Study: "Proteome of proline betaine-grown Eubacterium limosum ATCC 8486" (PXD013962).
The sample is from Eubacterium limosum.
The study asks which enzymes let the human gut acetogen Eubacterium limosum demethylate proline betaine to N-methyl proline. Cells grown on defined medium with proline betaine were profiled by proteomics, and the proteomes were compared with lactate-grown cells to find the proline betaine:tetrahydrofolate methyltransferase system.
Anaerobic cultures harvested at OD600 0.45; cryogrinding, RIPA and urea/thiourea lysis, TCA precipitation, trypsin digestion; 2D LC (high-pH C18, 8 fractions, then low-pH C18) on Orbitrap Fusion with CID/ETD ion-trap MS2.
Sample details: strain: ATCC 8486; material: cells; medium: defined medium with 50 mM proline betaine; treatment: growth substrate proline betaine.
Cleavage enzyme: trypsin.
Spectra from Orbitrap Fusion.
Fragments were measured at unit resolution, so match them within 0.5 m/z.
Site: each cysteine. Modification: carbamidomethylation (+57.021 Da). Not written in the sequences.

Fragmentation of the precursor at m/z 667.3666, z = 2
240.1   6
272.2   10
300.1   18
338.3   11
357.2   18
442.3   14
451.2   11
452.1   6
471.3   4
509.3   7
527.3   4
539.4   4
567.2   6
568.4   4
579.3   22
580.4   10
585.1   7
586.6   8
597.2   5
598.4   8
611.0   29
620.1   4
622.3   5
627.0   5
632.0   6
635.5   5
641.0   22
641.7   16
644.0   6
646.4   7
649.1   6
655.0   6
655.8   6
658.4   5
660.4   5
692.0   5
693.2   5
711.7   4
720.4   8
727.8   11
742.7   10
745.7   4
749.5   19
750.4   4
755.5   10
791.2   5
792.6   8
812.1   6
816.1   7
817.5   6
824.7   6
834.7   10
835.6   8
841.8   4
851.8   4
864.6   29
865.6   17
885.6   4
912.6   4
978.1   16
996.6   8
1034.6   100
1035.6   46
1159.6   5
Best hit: IWGLDGIQLYR
Confidence in the match: very high
Monoisotopic mass: 1332.7190 Da | Backbone bonds with an ion: 9 of 10 | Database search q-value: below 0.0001 | Measured neutral mass: 1332.719 Da | Order taken from the database: G6-I7
Labelled peaks: 338.3 y2; 451.2 y3; 579.3 y4; 749.5 y6; 864.6 y7; 1034.6 y9; 611.0 y10 2+; 300.1 b2; 357.2 b3; 585.1 b5; 755.5 b7; 996.6 b9; 1159.6 b10; 567.2 b5-H2O; 272.2 a2; 442.3 a4; 658.4 parent-H2O 2+; 580.4 y4 iso1; 750.4 y6 iso1; 1035.6 y9 iso1